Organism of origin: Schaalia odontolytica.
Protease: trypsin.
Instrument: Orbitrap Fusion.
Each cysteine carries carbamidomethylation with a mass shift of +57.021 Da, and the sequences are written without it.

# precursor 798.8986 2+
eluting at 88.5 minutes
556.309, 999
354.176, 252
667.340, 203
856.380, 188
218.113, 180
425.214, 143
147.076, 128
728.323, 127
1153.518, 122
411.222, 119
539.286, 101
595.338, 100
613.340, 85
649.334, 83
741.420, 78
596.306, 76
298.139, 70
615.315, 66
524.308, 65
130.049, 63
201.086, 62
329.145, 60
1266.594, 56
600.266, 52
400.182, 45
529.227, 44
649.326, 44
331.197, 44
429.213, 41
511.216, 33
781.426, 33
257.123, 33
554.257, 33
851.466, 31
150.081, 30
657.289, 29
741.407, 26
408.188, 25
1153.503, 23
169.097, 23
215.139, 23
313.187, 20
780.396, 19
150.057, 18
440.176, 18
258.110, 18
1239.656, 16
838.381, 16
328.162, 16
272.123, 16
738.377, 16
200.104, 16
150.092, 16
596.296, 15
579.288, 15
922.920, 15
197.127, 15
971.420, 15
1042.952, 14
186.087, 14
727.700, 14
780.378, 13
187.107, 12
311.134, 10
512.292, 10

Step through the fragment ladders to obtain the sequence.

Charge 2+ and m/z 798.8986 put the neutral mass of the precursor at 1595.783 Da.

y ladder as read from the C-terminus, with water plus a proton (19.018) as the base:
y1 147.076: +128.058 = Q
y2 218.113: +71.037 = A
y3 331.197: +113.084 = L/I
y 741.420: +410.223 = an open gap
How far from the last y ion to MH+? 855.37 = an open gap

b ions, from the N-terminus, starting at a proton (1.007):
b 258.110: +257.103 = a gap, perhaps A + W, or C(+57.02) + P, or E + Q
b 329.145: +71.035 = A
b 400.182: +71.037 = A
b 529.227: +129.045 = E
b 600.266: +71.039 = A
b 657.289: +57.023 = G
b 728.323: +71.034 = A
b 856.380: +128.057 = Q
b 1153.518: +297.138 = an open gap
b 1266.594: +113.076 = L/I
Remaining mass between the last b ion and MH+ - H2O: 312.19 = tentatively R + R

These steps get as far as [gap 257.103]AAEAGAQ[gap 297.138]LLAQ, leaving the gaps open. Read L as L or I.

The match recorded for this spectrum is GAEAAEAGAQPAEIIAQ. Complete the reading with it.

GAE weighs 257.101, for the gap of 257.103.
PAE weighs 297.132, for the gap of 297.138.
Its calculated mass is 1595.779 Da, and the precursor gives 1595.783.

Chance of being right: 99%
Ion assignments: 147.08: y1 +Q; 218.11: y2 +A; 331.20: y3 +I; 741.42: y7; 258.11: b3 +GAE; 329.15: b4 +A; 400.18: b5 +A; 529.23: b6 +E; 600.27: b7 +A; 657.29: b8 +G; 728.32: b9 +A; 856.38: b10 +Q; 1153.52: b13 +PAE; 1266.59: b14 +I; 130.05: y1-NH3; 200.10: y2-H2O; 201.09: y2-NH3; 313.19: y3-H2O; 556.31: y5-NH3; 851.47: y8-H2O; 311.13: b4-H2O; 511.22: b6-H2O; 838.38: b10-H2O; 169.10: internal PA; 257.12: internal GAQ; 272.12: internal AEA; 298.14: internal PAE; 328.16: internal AGAQ; 354.18: internal GAQP; 411.22: internal PAEI; 524.31: internal PAEII